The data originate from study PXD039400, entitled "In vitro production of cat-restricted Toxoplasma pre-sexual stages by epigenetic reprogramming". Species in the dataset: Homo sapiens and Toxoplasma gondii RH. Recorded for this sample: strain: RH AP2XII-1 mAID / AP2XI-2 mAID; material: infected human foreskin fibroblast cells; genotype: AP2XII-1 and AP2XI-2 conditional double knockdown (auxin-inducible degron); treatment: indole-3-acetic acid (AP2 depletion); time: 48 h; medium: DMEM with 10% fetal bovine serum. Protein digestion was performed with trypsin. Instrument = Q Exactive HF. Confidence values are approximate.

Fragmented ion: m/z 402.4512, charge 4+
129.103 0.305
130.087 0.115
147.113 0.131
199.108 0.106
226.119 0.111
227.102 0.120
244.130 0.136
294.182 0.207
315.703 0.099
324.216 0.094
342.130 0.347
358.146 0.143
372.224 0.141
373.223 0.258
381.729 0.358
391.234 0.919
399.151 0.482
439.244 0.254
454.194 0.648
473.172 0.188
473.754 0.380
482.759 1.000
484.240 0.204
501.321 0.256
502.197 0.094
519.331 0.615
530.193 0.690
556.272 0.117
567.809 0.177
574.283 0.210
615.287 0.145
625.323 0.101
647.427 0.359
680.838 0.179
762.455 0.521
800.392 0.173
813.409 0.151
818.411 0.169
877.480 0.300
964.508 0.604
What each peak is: 482.759 [y8++], 391.234 [y3], 530.193 [b5], 519.331 [y4], 964.508 [y8], 762.455 [y6], 399.151 [PEDG internal], 473.754 [y8-H2O++], 647.427 [y5], 381.729 [y6++], 342.130 [PED internal], 129.103 [y1-H2O], 877.480 [y7], 373.223 [y3-H2O], 501.321 [y4-H2O], 439.244 [y7++], 294.182 [y2], 473.172 [b4], 680.838 [y12-H2O++], 567.809 [y10++], 358.146 [b3], 372.224 [DKK internal], 244.130 [DK internal], 147.113 [y1], 227.102 [PE internal], 130.087 [y1-NH3], 199.108 [PE-CO internal], 625.323 [y11++], 315.703 [y5-NH3++], 324.216 [y5++], 502.197 [a5]
Candidates: {"MPEDGLSDDKKPFK": "very high"}
Modifications: none; Chemical formula: C70H111N17O24S; Error: +3.0 ppm; Matched intensity: 83%; Backbone bonds with an ion: 11 of 13; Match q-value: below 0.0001